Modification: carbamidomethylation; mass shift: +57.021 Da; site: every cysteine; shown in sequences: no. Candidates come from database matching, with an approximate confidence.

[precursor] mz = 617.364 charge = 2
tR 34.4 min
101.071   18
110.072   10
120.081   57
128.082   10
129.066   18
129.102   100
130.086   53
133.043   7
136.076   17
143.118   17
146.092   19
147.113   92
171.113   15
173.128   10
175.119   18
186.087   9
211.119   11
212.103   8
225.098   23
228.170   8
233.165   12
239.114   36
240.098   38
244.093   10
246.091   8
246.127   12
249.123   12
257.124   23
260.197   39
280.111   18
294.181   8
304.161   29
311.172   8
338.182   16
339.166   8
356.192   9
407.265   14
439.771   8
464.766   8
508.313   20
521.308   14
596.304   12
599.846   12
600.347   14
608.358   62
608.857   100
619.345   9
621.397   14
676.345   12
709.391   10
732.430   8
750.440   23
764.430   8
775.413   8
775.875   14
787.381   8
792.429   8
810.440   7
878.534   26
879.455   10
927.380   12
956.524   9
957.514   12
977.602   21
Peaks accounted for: 147.113 y1 | 260.197 y2 | 407.265 y3 | 508.313 y4 | 621.397 y5 | 750.440 y6 | 878.534 y7 | 439.771 y7^2 | 977.602 y8 | 257.124 b2 | 356.192 b3 | 129.102 y1-H2O | 130.086 y1-NH3 | 732.430 y6-H2O | 239.114 b2-H2O | 240.098 b2-NH3 | 338.182 b3-H2O | 339.166 b3-NH3 | 596.304 b5-NH3 | 709.391 b6-NH3 | 810.440 b7-NH3 | 956.524 b8-H2O | 101.071 a1 | 608.358 precursor-H2O^2 | 608.857 precursor-NH3^2 | 228.170 internal-VK | 249.123 internal-TF | 120.081 imm. F
Putative IDs:
1) QQVKEITFLK | 99%
Mods: none
Calculated mass: 1232.7129 Da
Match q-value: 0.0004
Protein: Cartilage oligomeric matrix protein (Comp, Q9R0G6)
Organism: Mus musculus

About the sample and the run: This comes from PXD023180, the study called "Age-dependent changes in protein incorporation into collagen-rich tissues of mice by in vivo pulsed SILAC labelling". Taxonomy: Mus musculus. Experimental condition: treatment: pulsed SILAC heavy lysine diet. Enzymatic digestion was performed using trypsin. MS2 fragmentation method: HCD.